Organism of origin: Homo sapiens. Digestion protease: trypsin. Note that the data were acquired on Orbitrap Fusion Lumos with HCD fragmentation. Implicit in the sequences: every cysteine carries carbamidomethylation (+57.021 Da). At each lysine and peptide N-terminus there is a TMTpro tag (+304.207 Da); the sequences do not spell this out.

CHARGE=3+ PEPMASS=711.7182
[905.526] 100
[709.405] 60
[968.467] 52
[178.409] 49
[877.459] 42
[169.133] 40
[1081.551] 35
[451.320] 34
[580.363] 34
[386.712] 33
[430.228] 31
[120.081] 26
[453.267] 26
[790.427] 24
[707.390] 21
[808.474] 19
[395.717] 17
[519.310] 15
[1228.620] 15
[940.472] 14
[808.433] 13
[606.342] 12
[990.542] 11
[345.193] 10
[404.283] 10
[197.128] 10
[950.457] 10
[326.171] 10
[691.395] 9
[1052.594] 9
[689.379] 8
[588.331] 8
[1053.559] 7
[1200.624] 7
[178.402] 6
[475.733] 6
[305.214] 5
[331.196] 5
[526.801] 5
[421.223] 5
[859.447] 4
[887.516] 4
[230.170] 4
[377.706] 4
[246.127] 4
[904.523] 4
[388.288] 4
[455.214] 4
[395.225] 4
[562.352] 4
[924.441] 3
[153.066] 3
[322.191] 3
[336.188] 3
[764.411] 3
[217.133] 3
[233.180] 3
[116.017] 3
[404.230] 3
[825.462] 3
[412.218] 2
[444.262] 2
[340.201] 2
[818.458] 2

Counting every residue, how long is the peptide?
Number of residues: 13.

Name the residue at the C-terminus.
Lysine, symbol K.

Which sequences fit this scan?
1. VDSTTCLFPVEEK | secure

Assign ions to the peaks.
F immonium (120.081), PV-CO internal (169.133), PV internal (197.128), cleaved tag (305.214), PVE internal (326.171), b1 (404.283), y5-H2O²⁺ (444.262), y1 (451.320), y5²⁺ (453.267), PVEE internal (455.214), b2 (519.310), y6²⁺ (526.801), y2-H2O (562.352), y2 (580.363), b3-H2O (588.331), b3 (606.342), b4-H2O (689.379), y3-H2O (691.395), b4 (707.390), y3 (709.405), y10²⁺ (764.411), b5-H2O (790.427), b5 (808.433), y4 (808.474), y5-H2O (887.516), y5 (905.526), a6 (940.472), b6-H2O (950.457), b6 (968.467), y6 (1052.594), a7 (1053.559), b7 (1081.551), a8 (1200.624), b8 (1228.620)

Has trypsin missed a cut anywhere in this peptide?
Zero missed sites.